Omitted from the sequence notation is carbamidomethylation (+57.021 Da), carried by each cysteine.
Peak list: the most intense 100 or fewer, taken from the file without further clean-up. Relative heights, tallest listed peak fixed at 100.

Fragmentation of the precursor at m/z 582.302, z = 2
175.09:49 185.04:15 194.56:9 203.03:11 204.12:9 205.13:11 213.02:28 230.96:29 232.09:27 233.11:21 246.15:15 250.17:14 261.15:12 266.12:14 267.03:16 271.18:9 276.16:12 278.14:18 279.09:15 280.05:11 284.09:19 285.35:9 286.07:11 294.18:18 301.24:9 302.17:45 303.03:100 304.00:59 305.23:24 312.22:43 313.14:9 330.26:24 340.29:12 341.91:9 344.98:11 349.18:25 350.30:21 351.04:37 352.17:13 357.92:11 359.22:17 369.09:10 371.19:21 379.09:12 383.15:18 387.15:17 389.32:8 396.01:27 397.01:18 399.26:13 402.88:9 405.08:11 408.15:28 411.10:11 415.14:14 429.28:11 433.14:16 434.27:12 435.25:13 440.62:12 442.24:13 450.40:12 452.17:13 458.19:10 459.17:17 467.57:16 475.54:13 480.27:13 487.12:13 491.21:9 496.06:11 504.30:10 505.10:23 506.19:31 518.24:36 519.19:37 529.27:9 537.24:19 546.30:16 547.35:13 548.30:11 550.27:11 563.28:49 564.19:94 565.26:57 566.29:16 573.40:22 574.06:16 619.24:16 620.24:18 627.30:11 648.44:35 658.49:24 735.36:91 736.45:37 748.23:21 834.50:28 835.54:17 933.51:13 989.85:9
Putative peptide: ETVVSESEKR
Chance of being right: 0.99
Other contenders: nothing close
Elemental formula: C47H82N14O20
Monoisotopic mass: 1162.5830 Da
Intensity explained: 32%
Bond coverage: 8 of 9
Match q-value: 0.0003
Protein: Aminodeoxychorismate synthase component 1 (pabB, P05041)
Protein positions: 63-72
Precursor neutral mass: 1162.589 Da
Residues whose order the peaks leave open: S7-E8
Assigned peaks: 175.09 (y1) | 203.03 (a2) | 213.02 (b2-H2O) | 230.96 (b2) | 302.17 (a3) | 303.03 (y2) | 312.22 (b3-H2O) | 330.26 (b3) | 429.28 (b4) | 518.24 (y9^2) | 519.19 (y4) | 573.40 (precursor-H2O^2) | 627.30 (b6-H2O) | 648.44 (y5) | 735.36 (y6) | 736.45 (y6 13C) | 834.50 (y7) | 835.54 (y7 13C) | 933.51 (y8)

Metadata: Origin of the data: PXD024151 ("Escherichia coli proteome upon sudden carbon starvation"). Sample species: Escherichia coli. Sample details: material: cells. The peptides come from proteins digested with trypsin. Acquisition details: instrument LTQ Orbitrap Elite, fragmentation CID. MS2 resolution: low (0.5 m/z tolerance).